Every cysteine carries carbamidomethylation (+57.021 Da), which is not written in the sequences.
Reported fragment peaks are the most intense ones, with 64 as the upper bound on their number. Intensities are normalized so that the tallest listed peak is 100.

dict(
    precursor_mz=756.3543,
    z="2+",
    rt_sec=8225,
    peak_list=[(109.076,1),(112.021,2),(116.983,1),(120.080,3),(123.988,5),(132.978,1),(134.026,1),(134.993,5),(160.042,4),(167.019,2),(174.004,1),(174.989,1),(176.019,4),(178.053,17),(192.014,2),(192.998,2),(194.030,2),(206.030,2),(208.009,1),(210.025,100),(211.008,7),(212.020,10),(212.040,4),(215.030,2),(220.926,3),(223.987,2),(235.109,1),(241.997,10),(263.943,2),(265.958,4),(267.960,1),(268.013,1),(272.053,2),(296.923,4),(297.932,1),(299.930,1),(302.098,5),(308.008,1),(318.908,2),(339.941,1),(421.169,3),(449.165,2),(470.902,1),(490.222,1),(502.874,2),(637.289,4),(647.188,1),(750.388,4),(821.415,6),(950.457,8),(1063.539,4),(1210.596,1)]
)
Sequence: ADDFIEALFARED
Est. probability: 0.90
Close rivals: nothing close
Mods: none
Molecular formula: C67H98N16O24
Monoisotopic mass: 1510.6940 Da
Precursor error: +0.0 ppm
Explained intensity: 16%
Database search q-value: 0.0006
Protein match: Signal recognition particle receptor FtsY (ftsY, P10121)
Annotated peaks:
120.080 → immonium F
302.098 → b3
421.169 → a4
449.165 → b4
490.222 → y4
637.289 → y5
750.388 → y6
821.415 → y7
950.457 → y8
1063.539 → y9
1210.596 → y10

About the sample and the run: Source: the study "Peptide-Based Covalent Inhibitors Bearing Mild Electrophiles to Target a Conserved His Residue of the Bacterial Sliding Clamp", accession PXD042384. The origin of the sample is Escherichia coli. Peptides were produced with trypsin as the protease. Acquisition instrument: Q Exactive.